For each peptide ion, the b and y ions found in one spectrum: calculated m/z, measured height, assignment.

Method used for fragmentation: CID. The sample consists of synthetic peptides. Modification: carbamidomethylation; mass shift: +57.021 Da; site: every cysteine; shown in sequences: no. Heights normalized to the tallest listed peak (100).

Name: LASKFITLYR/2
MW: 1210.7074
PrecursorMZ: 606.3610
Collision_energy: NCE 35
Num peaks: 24
175.1190 1 y(1)
185.1284 2 b(2)
272.1605 3 b(3)
333.2027 1 y(5)^2
338.1823 6 y(2)
381.2314 1 b(7)^2
400.2554 6 b(4)
406.7369 1 y(6)^2
451.2664 8 y(3)
470.7844 14 y(7)^2
514.3004 47 y(8)^2
519.3051 2 b(9)^2
547.3239 14 b(5)
549.8190 22 y(9)^2
552.3140 32 y(4)
660.4079 10 b(6)
665.3981 51 y(5)
761.4556 3 b(7)
812.4665 100 y(6)
874.5397 3 b(8)
940.5615 7 y(7)
1027.5935 12 y(8)
1037.6030 3 b(9)
1098.6306 1 y(9)

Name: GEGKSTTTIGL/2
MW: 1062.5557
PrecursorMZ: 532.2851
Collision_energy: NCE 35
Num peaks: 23
187.0713 9 b(2)
189.1234 35 y(2)
230.1135 1 b(5)^2
244.0928 1 b(3)
302.2074 17 y(3)
372.1878 13 b(4)
381.6851 1 b(8)^2
403.2551 8 y(4)
438.2271 15 b(9)^2
439.2531 7 y(9)^2
459.2198 3 b(5)
466.7378 31 b(10)^2
504.3028 24 y(5)
560.2675 19 b(6)
605.3505 3 y(6)
661.3151 14 b(7)
692.3825 6 y(7)
762.3629 35 b(8)
820.4775 3 y(8)
875.4469 100 b(9)
877.4989 23 y(9)
932.4683 17 b(10)
1006.5415 1 y(10)

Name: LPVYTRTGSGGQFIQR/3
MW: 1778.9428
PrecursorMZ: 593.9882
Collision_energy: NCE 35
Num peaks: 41
175.1190 1 y(1)
211.1441 5 b(2)
282.1686 1 y(4)^2
303.1775 2 y(2)
310.2125 3 b(3)
346.1979 1 y(5)^2
365.7159 1 b(6)^2
403.2194 1 y(7)^2
416.2398 6 b(7)^2
416.2616 6 y(3)
444.7505 1 b(8)^2
446.7354 1 y(8)^2
473.2758 2 b(4)
475.2462 1 y(9)^2
488.2665 2 b(9)^2
525.7700 1 y(10)^2
545.2880 1 b(11)^2
563.3300 7 y(4)
574.3235 2 b(5)
603.8206 3 y(11)^2
609.3173 2 b(12)^2
654.3444 24 y(12)^2
682.8515 3 b(13)^2
691.3886 1 y(5)
730.4246 1 b(6)
735.8760 76 y(13)^2
739.3936 1 b(14)^2
748.4100 1 y(6)
785.4102 100 y(14)^2
803.4229 1 b(15)^2
805.4315 3 y(7)
831.4723 1 b(7)
833.9366 41 y(15)^2
888.4938 1 b(8)
892.4636 1 y(8)
949.4850 1 y(9)
975.5258 1 b(9)
1032.5472 1 b(10)
1050.5327 1 y(10)
1089.5687 1 b(11)
1217.6273 1 b(12)

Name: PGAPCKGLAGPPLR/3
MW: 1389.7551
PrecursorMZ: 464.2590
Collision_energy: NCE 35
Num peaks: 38
155.0815 12 b(2)
175.1190 2 y(1)
193.1315 1 y(3)^2
226.1186 20 b(3)
241.6579 12 y(4)^2
270.1686 2 y(5)^2
288.2030 1 y(2)
305.6872 4 y(6)^2
306.1521 4 b(6)^2
323.1714 3 b(4)
334.6629 2 b(7)^2
362.2292 1 y(7)^2
385.2558 9 y(3)
391.2049 11 b(8)^2
426.7234 11 b(9)^2
454.7874 13 y(9)^2
455.2342 13 b(10)^2
482.3085 26 y(4)
483.2020 19 b(5)
503.7606 1 b(11)^2
534.8028 4 y(10)^2
539.3300 43 y(5)
552.2869 1 b(12)^2
583.3292 100 y(11)^2
608.8290 2 b(13)^2
610.3671 36 y(6)
611.2970 19 b(6)
618.8477 32 y(12)^2
647.3585 64 y(13)^2
668.3185 2 b(7)
723.4512 4 y(7)
780.4727 11 y(8)
781.4025 9 b(8)
852.4396 3 b(9)
908.5676 1 y(9)
909.4611 3 b(10)
1068.5983 1 y(10)
1165.6510 1 y(11)

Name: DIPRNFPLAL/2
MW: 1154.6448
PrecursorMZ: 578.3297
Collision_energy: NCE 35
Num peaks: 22
203.1390 4 y(2)
229.1183 4 b(2)
316.2231 1 y(3)
326.1711 1 b(3)
372.1954 1 b(6)^2
413.2758 17 y(4)
420.7218 3 b(7)^2
464.2742 100 y(8)^2
477.2638 4 b(8)^2
482.2722 1 b(4)
512.7823 79 b(9)^2
520.8162 1 y(9)^2
560.3442 7 y(5)
596.3151 1 b(5)
674.3872 1 y(6)
743.3835 20 b(6)
830.4883 1 y(7)
840.4363 1 b(7)
927.5411 21 y(8)
953.5203 13 b(8)
1024.5575 5 b(9)
1040.6251 1 y(9)

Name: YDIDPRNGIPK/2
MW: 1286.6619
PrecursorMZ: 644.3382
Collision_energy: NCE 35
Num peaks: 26
244.1656 25 y(2)
279.0975 14 b(2)
357.2496 1 y(3)
391.2376 65 y(7)^2
392.1816 22 b(3)
414.2711 1 y(4)
437.7063 1 b(7)^2
448.7511 2 y(8)^2
466.2170 1 b(8)^2
505.2931 42 y(9)^2
507.2086 42 b(4)
522.7591 2 b(9)^2
528.3140 1 y(5)
562.8066 4 y(10)^2
571.2855 3 b(10)^2
604.2613 1 b(5)
684.4152 1 y(6)
760.3624 1 b(6)
781.4679 100 y(7)
874.4053 1 b(7)
896.4948 4 y(8)
931.4268 2 b(8)
1009.5789 1 y(9)
1044.5109 75 b(9)
1124.6058 1 y(10)
1141.5636 1 b(10)

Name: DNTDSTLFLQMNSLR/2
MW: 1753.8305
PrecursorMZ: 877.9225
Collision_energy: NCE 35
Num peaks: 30
288.2030 2 y(2)
331.1248 2 b(3)
375.2350 10 y(3)
431.2342 1 y(7)^2
446.1518 4 b(4)
489.2780 25 y(4)
533.1838 4 b(5)
561.3104 1 y(9)^2
611.8343 1 y(10)^2
620.3185 49 y(5)
634.2314 4 b(6)
655.3503 1 y(11)^2
747.3156 31 b(7)
748.3770 73 y(6)
763.3876 9 y(13)^2
820.4091 2 y(14)^2
861.4611 70 y(7)
894.3840 13 b(8)
1007.4680 29 b(9)
1008.5295 100 y(8)
1121.6135 26 y(9)
1135.5266 23 b(10)
1222.6613 13 y(10)
1266.5671 22 b(11)
1309.6932 12 y(11)
1380.6100 10 b(12)
1424.7202 6 y(12)
1467.6421 6 b(13)
1525.7679 1 y(13)
1580.7261 5 b(14)

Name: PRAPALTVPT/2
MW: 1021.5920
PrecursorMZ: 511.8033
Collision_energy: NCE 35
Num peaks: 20
217.1183 58 y(2)
247.1477 1 b(5)^2
254.1611 1 b(2)
303.6897 1 b(6)^2
316.1867 3 y(3)
325.1983 1 b(3)
354.2136 1 b(7)^2
403.7478 7 b(8)^2
417.2344 1 y(4)
422.2510 1 b(4)
452.2742 6 b(9)^2
493.2881 1 b(5)
530.3184 1 y(5)
601.3555 1 y(6)
606.3722 4 b(6)
698.4083 1 y(7)
707.4199 6 b(7)
769.4454 1 y(8)
806.4883 100 b(8)
903.5411 1 b(9)

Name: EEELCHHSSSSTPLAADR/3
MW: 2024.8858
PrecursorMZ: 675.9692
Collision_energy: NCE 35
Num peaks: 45
259.0925 1 b(2)
290.1459 1 y(2)
321.6821 5 y(6)^2
361.1830 1 y(3)
372.2060 1 y(7)^2
388.1351 1 b(3)
432.2201 5 y(4)
459.2380 2 y(9)^2
468.1874 1 b(7)^2
501.2191 1 b(4)
502.7540 5 y(10)^2
511.7035 2 b(8)^2
545.3042 4 y(5)
546.2700 6 y(11)^2
555.2195 100 b(9)^2
598.7355 3 b(10)^2
614.7994 6 y(12)^2
642.2515 37 b(11)^2
642.3569 37 y(6)
661.2498 5 b(5)
683.3289 4 y(13)^2
692.7753 4 b(12)^2
741.3017 1 b(13)^2
743.4046 4 y(7)
763.3442 6 y(14)^2
797.8438 1 b(14)^2
798.3087 2 b(6)
819.8863 5 y(15)^2
830.4366 3 y(8)
833.3623 1 b(15)^2
868.8809 1 b(16)^2
884.4076 5 y(16)^2
917.4687 8 y(9)
926.3943 3 b(17)^2
935.3676 1 b(7)
948.9289 1 y(17)^2
1004.5007 5 y(10)
1022.3996 6 b(8)
1091.5327 2 y(11)
1109.4316 4 b(9)
1196.4636 1 b(10)
1228.5917 1 y(12)
1283.4957 1 b(11)
1384.5433 1 b(12)
1594.6802 1 b(14)

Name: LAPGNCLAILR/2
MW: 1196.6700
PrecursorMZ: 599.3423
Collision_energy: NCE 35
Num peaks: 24
175.1190 1 y(1)
185.1284 1 b(2)
282.1812 1 b(3)
288.2030 1 y(2)
293.2078 1 y(5)^2
339.2027 1 b(4)
373.2231 1 y(6)^2
401.2871 1 y(3)
430.2446 1 y(7)^2
453.2456 1 b(5)
472.3242 1 y(4)
507.2817 100 y(9)^2
542.8002 1 y(10)^2
585.4083 1 y(5)
613.2762 1 b(6)
726.3604 1 b(7)
745.4389 1 y(6)
797.3975 1 b(8)
859.4818 1 y(7)
910.4815 1 b(9)
916.5033 1 y(8)
1013.5561 3 y(9)
1023.5656 1 b(10)
1084.5931 1 y(10)

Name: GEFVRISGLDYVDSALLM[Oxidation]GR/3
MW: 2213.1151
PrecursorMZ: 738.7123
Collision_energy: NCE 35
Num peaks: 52
232.1404 11 y(2)
246.6336 1 y(4)^2
295.1583 1 b(5)^2
303.1756 1 y(5)^2
334.1397 1 b(3)
379.1758 46 y(3)
382.2102 3 y(7)^2
395.2163 1 b(7)^2
423.7271 1 b(8)^2
433.2082 1 b(4)
439.7237 2 y(8)^2
480.2691 7 b(9)^2
489.2579 3 y(9)^2
492.2599 88 y(4)
537.7825 7 b(10)^2
570.7896 8 y(10)^2
589.3093 4 b(5)
605.3439 86 y(5)
619.3142 33 b(11)^2
628.3030 4 y(11)^2
668.8484 64 b(12)^2
676.3810 26 y(6)
684.8450 2 y(12)^2
702.3933 6 b(6)
713.3558 5 y(13)^2
726.3619 26 b(13)^2
756.8718 2 y(14)^2
763.4131 23 y(7)
769.8779 24 b(14)^2
789.4254 8 b(7)
805.3965 68 b(15)^2
813.4138 3 y(15)^2
846.4468 3 b(8)
861.9385 100 b(16)^2
878.4400 66 y(8)
891.4644 2 y(16)^2
918.4805 60 b(17)^2
940.9986 4 y(17)^2
959.5309 13 b(9)
977.5084 14 y(9)
1014.5328 2 y(18)^2
1074.5579 10 b(10)
1079.0541 1 y(19)^2
1140.5718 3 y(10)
1237.6212 7 b(11)
1255.5988 2 y(11)
1336.6896 4 b(12)
1368.6827 1 y(12)
1451.7166 1 b(13)
1538.7485 1 b(14)
1609.7856 1 b(15)
1722.8698 1 b(16)

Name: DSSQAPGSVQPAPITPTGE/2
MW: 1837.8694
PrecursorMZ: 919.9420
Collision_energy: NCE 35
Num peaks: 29
290.0983 1 b(3)
306.1296 1 y(3)
403.1823 13 y(4)
418.1569 6 b(4)
489.1940 40 b(5)
504.2300 31 y(5)
586.2467 5 b(6)
617.3141 4 y(6)
643.2682 5 b(7)
714.3668 37 y(7)
730.3002 11 b(8)
785.4039 6 y(8)
829.3687 56 b(9)
882.4567 69 y(9)
957.4272 40 b(10)
1010.5153 66 y(10)
1054.4800 4 b(11)
1109.5837 6 y(11)
1125.5171 36 b(12)
1196.6157 5 y(12)
1222.5698 2 b(13)
1253.6372 3 y(13)
1335.6539 40 b(14)
1350.6899 100 y(14)
1421.7271 15 y(15)
1436.7015 17 b(15)
1533.7544 1 b(16)
1549.7856 1 y(16)
1634.8020 1 b(17)